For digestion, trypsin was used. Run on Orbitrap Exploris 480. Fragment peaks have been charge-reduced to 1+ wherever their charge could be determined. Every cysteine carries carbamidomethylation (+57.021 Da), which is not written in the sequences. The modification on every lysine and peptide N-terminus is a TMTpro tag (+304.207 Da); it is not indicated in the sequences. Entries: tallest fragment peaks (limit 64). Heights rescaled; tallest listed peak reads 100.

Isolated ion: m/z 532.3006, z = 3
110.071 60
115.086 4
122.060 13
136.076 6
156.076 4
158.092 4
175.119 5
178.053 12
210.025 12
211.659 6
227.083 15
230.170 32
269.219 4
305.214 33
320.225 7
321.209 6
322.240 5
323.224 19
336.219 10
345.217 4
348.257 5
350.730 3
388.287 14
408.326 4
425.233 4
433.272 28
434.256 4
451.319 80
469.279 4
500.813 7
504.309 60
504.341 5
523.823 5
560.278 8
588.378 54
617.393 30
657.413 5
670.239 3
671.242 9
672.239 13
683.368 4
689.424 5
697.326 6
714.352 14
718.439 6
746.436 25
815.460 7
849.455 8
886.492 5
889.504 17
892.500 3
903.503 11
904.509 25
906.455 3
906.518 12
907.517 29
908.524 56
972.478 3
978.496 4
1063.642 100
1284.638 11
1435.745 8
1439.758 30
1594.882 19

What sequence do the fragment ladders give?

The precursor ion at m/z 532.3006 carries charge 3+, so its neutral mass is 1593.880 Da.

In the y series, reading runs from the C-terminus and begins at water plus a proton (19.018):
y1 451.319: +432.301 = K(+304.21)
y2 588.378: +137.059 = H
y3 689.424: +101.046 = T
y4 849.455: +160.031 = C(+57.02)
y5 978.496: +129.041 = E
Intact peptide (MH+) less the final y ion: 616.39 = tentatively R + R, after taking off the terminal +304.21

Beginning at a proton (1.007), read the b ions from the N-terminus:
b1 433.272: +432.265 = Q with the terminal +304.21
b2 504.309: +71.037 = A
b3 617.393: +113.084 = L/I
b4 746.436: +129.043 = E

Peptide: QALECTHK | calculated mass: 1593.879 Da. The masses do not tell L from I, so that choice is not read from the ladders.

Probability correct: 0.99
Annotation: 451.319 [y1 +K], 588.378 [y2 +H], 689.424 [y3 +T], 345.217 [y3++], 849.455 [y4 +C], 425.233 [y4++], 978.496 [y5 +E], 433.272 [b1 +Q], 504.309 [b2 +A], 617.393 [b3 +L], 746.436 [b4 +E], 718.439 [a4], 1594.882 [precursor], 110.071 [H immonium], 305.214 [tag ion]